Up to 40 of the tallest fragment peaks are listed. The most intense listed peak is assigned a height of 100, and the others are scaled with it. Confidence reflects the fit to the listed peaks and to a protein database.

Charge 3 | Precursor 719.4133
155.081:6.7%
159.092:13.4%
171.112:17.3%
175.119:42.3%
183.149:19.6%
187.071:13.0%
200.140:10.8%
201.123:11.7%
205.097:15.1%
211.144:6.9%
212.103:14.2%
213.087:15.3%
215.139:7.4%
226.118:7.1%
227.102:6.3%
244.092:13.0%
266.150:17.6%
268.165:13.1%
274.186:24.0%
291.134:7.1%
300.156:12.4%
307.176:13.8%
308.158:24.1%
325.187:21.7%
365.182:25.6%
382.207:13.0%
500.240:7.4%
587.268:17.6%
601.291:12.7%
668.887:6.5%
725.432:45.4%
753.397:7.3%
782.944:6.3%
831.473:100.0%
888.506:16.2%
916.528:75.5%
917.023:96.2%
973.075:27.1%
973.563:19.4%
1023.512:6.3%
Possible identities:
#1 NPIGLPDISVGRPLPQVEVR, probability 0.90
Molecular formula: C96H162N28O28; Calculated monoisotopic mass: 2155.2113 Da; Error: +3.1 ppm; Matched intensity: 75%; Cleavages seen: 9 of 19; From protein: Long-chain-fatty-acid--CoA ligase, putative (SPO0778, Q5LVC4); Position in protein: 311-330; Measured neutral mass: 2155.218 Da; Order not fixed by the main ion series: N1-P2, S9-E18
Explained peaks:
- y15++, 831.473
- y17++ 13C, 917.023
- y17++, 916.528
- y13++, 725.432
- y1, 175.119
- y18++, 973.075
- b4-NH3, 365.182
- b3-NH3, 308.158
- y2, 274.186
- b3, 325.187
- int PI-CO, 183.149
- int IG, 171.112
- int PD, 213.087
- b2, 212.103
- b3-H2O, 307.176
- int PIG, 268.165
- b4, 382.207
- int IS, 201.123
- int PQ, 226.118
- int PI, 211.144
- y12++, 668.887
- y14++, 782.944

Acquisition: The study covers Alteromonas macleodii and Ruegeria pomeroyi DSS-3. Experimental condition: strain: DSS-3; material: cells; medium: acetate. Cleavage enzyme: trypsin. Spectra from Orbitrap Fusion.